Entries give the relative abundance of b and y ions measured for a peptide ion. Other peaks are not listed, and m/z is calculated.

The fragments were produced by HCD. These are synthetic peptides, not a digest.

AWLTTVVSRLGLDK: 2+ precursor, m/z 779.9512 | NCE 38
147.113,23% "y(1)"
258.124,100% "b(2)"
262.140,8% "y(2)"
371.208,11% "b(3)"
472.255,5% "b(4)"
544.327,4% "y(10)^2+"
545.329,5% "y(5)"
594.851,5% "y(11)^2+"
651.393,4% "y(12)^2+"
788.462,14% "y(7)"
887.531,31% "y(8)"
986.599,21% "y(9)"
1087.647,34% "y(10)"
1188.695,43% "y(11)"
1301.779,21% "y(12)"

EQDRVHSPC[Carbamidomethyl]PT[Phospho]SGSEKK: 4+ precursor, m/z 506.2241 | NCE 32
147.113,64% "y(1)"
246.145,11% "y(4)^2+"
274.656,8% "y(5)^2+"
275.208,59% "y(2)"
318.172,13% "y(6)^2+"
383.186,45% "b(6)^2+"
404.250,9% "y(3)"
426.702,40% "b(7)^2+"
457.205,7% "y(8)^2+"
475.228,32% "b(8)^2+"
491.282,19% "y(4)"
548.304,66% "y(5)"
550.587,11% "y(14)^3+"
555.243,100% "b(9)^2+"
628.305,24% "b(5)"
635.336,48% "y(6)"
765.364,25% "b(6)"
852.396,31% "b(7)"

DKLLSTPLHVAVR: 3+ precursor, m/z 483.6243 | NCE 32
175.119,14% "y(1)"
244.129,36% "b(2)"
274.187,3% "y(2)"
291.180,51% "y(5)^2+"
345.224,36% "y(3)"
347.722,7% "y(6)^2+"
357.213,32% "b(3)"
378.219,1% "b(7)^2+"
396.248,100% "y(7)^2+"
444.293,55% "y(4)"
446.772,32% "y(8)^2+"
470.297,9% "b(4)"
490.288,27% "y(9)^2+"
503.290,3% "b(9)^2+"
546.830,41% "y(10)^2+"
581.352,64% "y(5)"
603.372,23% "y(11)^2+"
658.377,7% "b(6)"
694.436,18% "y(6)"
791.489,95% "y(7)"
868.514,5% "b(8)"
892.536,12% "y(8)"
979.568,42% "y(9)"
1092.652,2% "y(10)"

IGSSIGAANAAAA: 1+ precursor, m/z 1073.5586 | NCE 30
258.145,16% "b(3)"
345.177,31% "b(4)"
458.261,16% "b(5)"
515.282,14% "b(6)"
586.320,24% "b(7)"
616.305,21% "y(8)"
657.357,37% "b(8)"
771.400,43% "b(9)"
842.437,100% "b(10)"
913.474,37% "b(11)"

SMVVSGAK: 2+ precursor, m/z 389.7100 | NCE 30
147.113,11% "y(1)"
218.150,8% "y(2)"
219.080,40% "b(2)"
275.171,15% "y(3)"
318.148,5% "b(3)"
362.203,57% "y(4)"
461.272,51% "y(5)"
560.340,100% "y(6)"
691.381,5% "y(7)"

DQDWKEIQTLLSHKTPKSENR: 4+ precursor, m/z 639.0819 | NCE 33
175.119,100% "y(1)"
244.093,54% "b(2)"
289.162,30% "y(2)"
317.169,3% "y(5)^2+"
359.120,32% "b(3)"
365.696,22% "y(6)^2+"
366.200,10% "y(9)^3+"
395.211,10% "y(10)^3+"
401.672,6% "b(6)^2+"
416.220,6% "y(7)^2+"
418.204,10% "y(3)"
432.905,6% "y(11)^3+"
458.214,3% "b(7)^2+"
470.600,8% "y(12)^3+"
480.267,9% "y(8)^2+"
504.283,7% "y(13)^3+"
505.237,28% "y(4)"
532.267,7% "b(13)^3+"
545.199,11% "b(4)"
548.797,38% "y(9)^2+"
592.313,71% "y(10)^2+"
633.331,26% "y(5)"
648.855,72% "y(11)^2+"
670.376,20% "y(17)^3+"
705.397,33% "y(12)^2+"
729.367,7% "b(12)^2+"
730.384,90% "y(6)"
732.403,17% "y(18)^3+"
755.920,72% "y(13)^2+"
770.745,11% "y(19)^3+"
813.431,11% "y(20)^3+"
819.950,26% "y(14)^2+"
831.432,58% "y(7)"
876.492,12% "y(15)^2+"
915.421,17% "b(7)"
941.013,13% "y(16)^2+"
959.527,24% "y(8)"
1183.618,4% "y(10)"